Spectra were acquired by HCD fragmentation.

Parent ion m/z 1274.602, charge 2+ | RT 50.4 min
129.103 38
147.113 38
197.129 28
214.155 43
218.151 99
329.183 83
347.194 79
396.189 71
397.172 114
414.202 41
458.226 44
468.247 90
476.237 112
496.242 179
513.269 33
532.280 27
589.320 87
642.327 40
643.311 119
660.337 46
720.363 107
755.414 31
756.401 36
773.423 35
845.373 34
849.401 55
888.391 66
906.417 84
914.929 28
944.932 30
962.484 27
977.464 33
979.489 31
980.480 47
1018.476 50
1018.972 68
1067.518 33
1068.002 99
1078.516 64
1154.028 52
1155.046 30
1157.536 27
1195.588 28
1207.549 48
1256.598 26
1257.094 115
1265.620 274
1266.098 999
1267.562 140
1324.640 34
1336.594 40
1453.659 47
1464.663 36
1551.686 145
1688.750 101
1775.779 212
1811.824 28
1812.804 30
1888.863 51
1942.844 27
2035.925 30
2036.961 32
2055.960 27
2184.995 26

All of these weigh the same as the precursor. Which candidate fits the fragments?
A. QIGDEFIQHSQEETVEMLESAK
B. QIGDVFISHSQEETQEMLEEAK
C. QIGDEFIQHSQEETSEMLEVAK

B
Per candidate, the matched b and y ions number 5 for A, 27 for B and 5 for C.

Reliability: 99%
Peak identities: {"129.103": "y1-H2O", "147.113": "y1", "214.155": "a2", "218.151": "y2", "329.183": "y3-H2O", "347.194": "y3", "396.189": "b4-H2O", "397.172": "b4-NH3", "414.202": "b4", "458.226": "y4-H2O", "476.237": "y4", "496.242": "b5-NH3", "513.269": "b5", "589.320": "y5", "642.327": "b6-H2O", "643.311": "b6-NH3", "660.337": "b6", "720.363": "y6", "755.414": "b7-H2O", "756.401": "b7-NH3", "773.423": "b7", "849.401": "y7", "888.391": "y15²⁺", "906.417": "b16-NH3²⁺", "914.929": "b16²⁺", "944.932": "y16²⁺", "977.464": "y8", "980.480": "b9-NH3", "1018.476": "y17²⁺", "1018.972": "y17²⁺ iso1", "1067.518": "b10-NH3", "1068.002": "y18²⁺", "1078.516": "y9", "1154.028": "y20²⁺", "1195.588": "b11-NH3", "1207.549": "y10", "1266.098": "parent-NH3²⁺", "1336.594": "y11", "1453.659": "b13-NH3", "1464.663": "y12", "1551.686": "y13", "1688.750": "y14", "1775.779": "y15", "1811.824": "b16-NH3", "1888.863": "y16", "1942.844": "b17-NH3", "2035.925": "y17", "2055.960": "b18-NH3", "2184.995": "b19-NH3"}